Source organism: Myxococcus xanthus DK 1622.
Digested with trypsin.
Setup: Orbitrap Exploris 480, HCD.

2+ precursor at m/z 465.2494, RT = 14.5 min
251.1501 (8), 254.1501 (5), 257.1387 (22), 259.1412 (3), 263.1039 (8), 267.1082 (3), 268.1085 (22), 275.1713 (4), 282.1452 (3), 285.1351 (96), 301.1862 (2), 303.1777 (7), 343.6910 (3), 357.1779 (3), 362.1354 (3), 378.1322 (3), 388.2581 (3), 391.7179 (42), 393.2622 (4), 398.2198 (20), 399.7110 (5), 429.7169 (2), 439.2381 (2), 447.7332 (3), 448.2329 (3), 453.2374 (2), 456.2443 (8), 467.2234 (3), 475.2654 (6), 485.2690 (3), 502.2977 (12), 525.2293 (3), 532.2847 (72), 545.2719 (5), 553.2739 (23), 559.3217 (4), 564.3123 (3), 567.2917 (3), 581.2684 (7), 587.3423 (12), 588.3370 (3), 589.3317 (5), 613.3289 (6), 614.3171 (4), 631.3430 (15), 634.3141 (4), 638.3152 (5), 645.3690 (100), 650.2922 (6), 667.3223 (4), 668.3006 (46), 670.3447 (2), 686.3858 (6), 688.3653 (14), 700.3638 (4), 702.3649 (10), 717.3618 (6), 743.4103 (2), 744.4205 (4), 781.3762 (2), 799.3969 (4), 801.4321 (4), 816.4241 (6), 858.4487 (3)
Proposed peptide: FHIGGAATR, fairly confident, 95%
Elemental formula: C41H64N14O11
Calculated mass: 928.4879 Da
Mass error: -3.9 ppm
Matched intensity: 53%
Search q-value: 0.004
From protein: DNA-directed RNA polymerase subunit beta' (rpoC, Q1D7U2)
Protein positions: 926-934
Taxon: Myxococcus xanthus
Measured neutral mass: 928.484 Da
Residues whose order the peaks leave open: G5-R9
Fragment assignments:
- int. HI, 251.1501
- a2, 257.1387
- y2-NH3, 259.1412
- b2, 285.1351
- y8^2, 391.7179
- b3, 398.2198
- parent-H2O^2, 456.2443
- y5, 475.2654
- y6, 532.2847
- y7, 645.3690